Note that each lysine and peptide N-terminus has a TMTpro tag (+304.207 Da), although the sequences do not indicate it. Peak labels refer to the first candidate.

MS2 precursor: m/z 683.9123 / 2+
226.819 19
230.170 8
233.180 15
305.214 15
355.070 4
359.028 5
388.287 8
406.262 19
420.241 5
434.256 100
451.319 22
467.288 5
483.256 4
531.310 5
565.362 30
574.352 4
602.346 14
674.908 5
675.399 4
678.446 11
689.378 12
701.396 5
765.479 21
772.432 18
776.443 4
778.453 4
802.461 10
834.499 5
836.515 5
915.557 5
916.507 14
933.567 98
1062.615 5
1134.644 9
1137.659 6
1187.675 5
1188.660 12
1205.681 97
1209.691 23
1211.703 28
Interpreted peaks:
451.32	y1 +K
565.36	y2 +N
678.45	y3 +L
765.48	y4 +S
836.52	y5 +A
933.57	y6 +P
467.29	y6²⁺
434.26	b1 +E
531.31	b2 +P
602.35	b3 +A
689.38	b4 +S
802.46	b5 +L
916.51	b6 +N
915.56	y6-H2O
406.26	a1
574.35	a3
674.91	parent-H2O²⁺
675.40	parent-NH3²⁺
483.26	int PASLN
305.21	intact tag
First choice: EPASLNK - almost certain
Modifications: only the fixed ones; Chemical formula: C48[13C]14H105N11[15N]4O18; Calculated mass: 1365.8113 Da; Mass error: -0.9 ppm; Cleavages seen: 6 of 6; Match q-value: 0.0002; Species: Bdellovibrio bacteriovorus; Observed mass: 1365.810 Da; Order not fixed by the main ion series: none

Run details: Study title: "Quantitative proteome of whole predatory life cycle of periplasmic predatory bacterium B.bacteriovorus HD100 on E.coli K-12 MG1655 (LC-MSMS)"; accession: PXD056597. The sample was prepared from Bdellovibrio bacteriovorus HD100. Sample conditions: strain: HD100 and K-12 MG1655; material: cell pellet; genotype: wild type; medium: Ca/HEPES buffer. Digestion of the proteins employed trypsin. Acquisition was done on Orbitrap Fusion Lumos.